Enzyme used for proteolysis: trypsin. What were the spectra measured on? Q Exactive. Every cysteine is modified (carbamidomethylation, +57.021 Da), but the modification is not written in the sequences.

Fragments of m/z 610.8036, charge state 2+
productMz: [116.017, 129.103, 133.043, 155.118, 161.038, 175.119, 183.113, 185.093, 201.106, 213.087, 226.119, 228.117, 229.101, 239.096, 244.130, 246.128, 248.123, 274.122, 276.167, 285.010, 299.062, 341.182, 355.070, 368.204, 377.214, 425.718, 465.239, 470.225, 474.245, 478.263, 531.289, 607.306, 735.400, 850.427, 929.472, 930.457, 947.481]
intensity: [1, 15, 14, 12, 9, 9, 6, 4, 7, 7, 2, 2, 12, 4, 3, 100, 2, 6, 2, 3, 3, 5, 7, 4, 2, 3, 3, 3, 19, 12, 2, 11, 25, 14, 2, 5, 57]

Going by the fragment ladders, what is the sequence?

The precursor is at m/z 610.8036, its charge is 2+, and its neutral mass is 1219.593 Da.

We read the y series from the C-terminus, starting from water plus a proton (19.018):
y1 175.119: +156.101 = R
y2 276.167: +101.048 = T
y3 377.214: +101.047 = T
y4 478.263: +101.049 = T
y5 607.306: +129.043 = E
y6 735.400: +128.094 = K
y7 850.427: +115.027 = D
y8 947.481: +97.054 = P
MH+ - last y ion: 273.12 = a gap (could be C(+57.02) + L/I, or S + W, in either order)

Combined: [gap 273.12]PDKETTTR. These steps give only the mass of each gap.

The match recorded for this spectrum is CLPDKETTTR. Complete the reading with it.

273.12 = C(cam)L (calculated 273.115)
Its calculated mass is 1219.587 Da, and the precursor gives 1219.593.

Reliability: almost certain
Ions assigned: 133.043 [a(1)]; 175.119 [y(1)]; 185.093 [internal PD-CO]; 213.087 [internal PD]; 244.130 [internal DK]; 246.128 [a(2)]; 274.122 [b(2)]; 276.167 [y(2)]; 341.182 [internal PDK]; 368.204 [y(6) 2+]; 377.214 [y(3)]; 425.718 [y(7) 2+]; 465.239 [y(8)-H2O 2+]; 470.225 [internal PDKE]; 474.245 [y(8) 2+]; 478.263 [y(4)]; 607.306 [y(5)]; 735.400 [y(6)]; 850.427 [y(7)]; 929.472 [y(8)-H2O]; 930.457 [y(8)-NH3]; 947.481 [y(8)]